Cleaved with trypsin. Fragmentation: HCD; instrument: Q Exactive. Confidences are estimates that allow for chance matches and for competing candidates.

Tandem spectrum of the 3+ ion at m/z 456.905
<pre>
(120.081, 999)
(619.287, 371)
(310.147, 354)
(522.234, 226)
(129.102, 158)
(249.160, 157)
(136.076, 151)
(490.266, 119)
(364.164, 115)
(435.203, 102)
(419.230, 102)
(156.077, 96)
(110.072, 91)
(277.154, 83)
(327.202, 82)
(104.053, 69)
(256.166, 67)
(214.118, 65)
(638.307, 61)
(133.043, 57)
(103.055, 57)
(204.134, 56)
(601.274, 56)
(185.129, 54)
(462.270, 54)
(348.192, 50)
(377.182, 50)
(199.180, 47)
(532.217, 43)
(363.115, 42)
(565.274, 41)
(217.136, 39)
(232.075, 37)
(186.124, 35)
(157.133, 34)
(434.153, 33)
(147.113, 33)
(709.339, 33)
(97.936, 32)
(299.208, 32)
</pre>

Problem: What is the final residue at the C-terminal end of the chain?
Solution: Lysine, K.

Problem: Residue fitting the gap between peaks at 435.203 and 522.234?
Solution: Between the peaks lies a gap of 87.031, matching serine (S), for which the residue mass is 87.032.

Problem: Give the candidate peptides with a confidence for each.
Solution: IYIAAAFPSAC(cam)GK
Conf.: secure

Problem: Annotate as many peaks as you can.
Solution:
mz,ion
120.081,immonium F
619.287,y6
310.147,y6++
522.234,y5
129.102,y1-H2O
249.160,a2
136.076,immonium Y
364.164,y3
435.203,y4
419.230,internal YIAA
277.154,b2
327.202,internal IAAA
256.166,internal IAA
214.118,internal AAA
133.043,immonium C(cam)
204.134,y2
601.274,y6-H2O
185.129,internal IA
348.192,internal YIA
232.075,internal AC(cam)
186.124,y2-H2O
157.133,internal IA-CO
147.113,y1

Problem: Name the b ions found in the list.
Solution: b2.

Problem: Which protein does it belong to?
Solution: phosphoenolpyruvate carboxykinase (GTP) (NEMVEDRAFT_v1g166171, A7S417), residues 274 to 286; the same sequence is also encoded elsewhere (other genes: 1).

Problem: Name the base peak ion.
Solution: Ion: immonium F. m/z: 120.081. Corresponds to the immonium ion of phenylalanine.

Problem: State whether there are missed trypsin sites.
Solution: It has none.